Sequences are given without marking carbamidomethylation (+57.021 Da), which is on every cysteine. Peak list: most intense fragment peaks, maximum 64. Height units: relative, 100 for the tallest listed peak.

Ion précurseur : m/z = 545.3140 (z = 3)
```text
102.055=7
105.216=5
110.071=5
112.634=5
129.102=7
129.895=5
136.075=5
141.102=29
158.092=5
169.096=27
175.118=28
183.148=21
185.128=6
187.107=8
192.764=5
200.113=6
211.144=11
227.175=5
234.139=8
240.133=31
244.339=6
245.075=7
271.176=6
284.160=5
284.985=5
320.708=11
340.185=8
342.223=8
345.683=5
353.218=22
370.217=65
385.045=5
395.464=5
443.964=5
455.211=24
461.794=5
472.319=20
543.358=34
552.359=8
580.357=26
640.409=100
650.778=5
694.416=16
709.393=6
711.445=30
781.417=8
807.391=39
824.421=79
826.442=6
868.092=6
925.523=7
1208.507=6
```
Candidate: (+43.01)-RGLPLEDVAPAALLR
Reliability: 90%
Molecular formula: C72H124N22O21
Precursor error: -6.7 ppm
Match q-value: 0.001
Measured neutral mass: 1632.920 Da
Stretches of unproven order: G2-L3, A12-L14
Assigned peaks:
| m/z | ion |
|---|---|
| 102.055 | imm E |
| 141.102 | internal AP-CO |
| 158.092 | y1-NH3 |
| 169.096 | internal AP |
| 175.118 | y1 |
| 183.148 | internal LP-CO |
| 185.128 | internal AL |
| 200.113 | b1 |
| 211.144 | internal LP |
| 227.175 | internal LL |
| 234.139 | b4²⁺ |
| 240.133 | internal APA |
| 245.075 | internal ED |
| 271.176 | y2-NH3 |
| 320.708 | y6²⁺ |
| 340.185 | internal PLE |
| 342.223 | a3 |
| 353.218 | internal PAAL |
| 370.217 | b3 |
| 455.211 | internal PLED |
| 472.319 | y4 |
| 543.358 | y5 |
| 552.359 | a5 |
| 580.357 | b5 |
| 640.409 | y6 |
| 694.416 | y7-NH3 |
| 709.393 | b6 |
| 711.445 | y7 |
| 807.391 | b7-NH3 |
| 824.421 | b7 |

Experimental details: This sample is of Streptomyces coelicolor A3(2) origin. Sample details: strain: A3(2); material: 70S ribosome fraction; genotype: wild type; treatment: untreated. Protein digestion was performed with trypsin. Setup: Q Exactive, HCD.